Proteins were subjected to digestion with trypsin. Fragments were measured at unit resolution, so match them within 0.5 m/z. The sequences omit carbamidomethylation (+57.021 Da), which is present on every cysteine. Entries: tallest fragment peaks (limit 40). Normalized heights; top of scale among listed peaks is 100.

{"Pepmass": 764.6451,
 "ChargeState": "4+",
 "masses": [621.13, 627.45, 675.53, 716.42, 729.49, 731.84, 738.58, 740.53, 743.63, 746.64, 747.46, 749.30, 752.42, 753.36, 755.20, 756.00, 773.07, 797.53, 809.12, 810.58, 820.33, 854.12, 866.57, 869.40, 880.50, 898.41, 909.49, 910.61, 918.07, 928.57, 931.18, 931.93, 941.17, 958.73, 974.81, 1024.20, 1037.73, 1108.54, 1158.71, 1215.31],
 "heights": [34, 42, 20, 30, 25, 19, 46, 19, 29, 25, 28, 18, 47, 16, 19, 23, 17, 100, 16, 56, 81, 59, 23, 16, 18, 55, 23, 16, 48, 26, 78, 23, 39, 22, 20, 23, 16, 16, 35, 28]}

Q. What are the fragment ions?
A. y5+ (627.45), y14++ (797.53), y15++ (854.12), y16++ (918.07), y17++ (974.81), y22+++ (820.33), y23+++ (869.40), y24+++ (898.41), y25+++ (941.17), b10+ (1108.54), b12++ (675.53), b21++ (1158.71), b22++ (1215.31), y6+ or y13++ (740.53), b22+++ or b7+ (810.58)

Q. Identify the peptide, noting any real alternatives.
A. SFESFPDKVAIQLNDTHPSMAIPELLR (very strong)

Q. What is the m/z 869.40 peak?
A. m/z 869.40 corresponds to y23+++, i.e. the last 23 residues (FPDKVAIQLNDTHPSMAIPELLR), charge 3+.

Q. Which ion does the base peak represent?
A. m/z 797.53 is y14++: the last 14 residues (NDTHPSMAIPELLR), charge 2+.

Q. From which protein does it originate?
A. Alpha-1,4 glucan phosphorylase (A0A8W8I597), residues 328 to 354 (other genes whose proteins hold it: 4).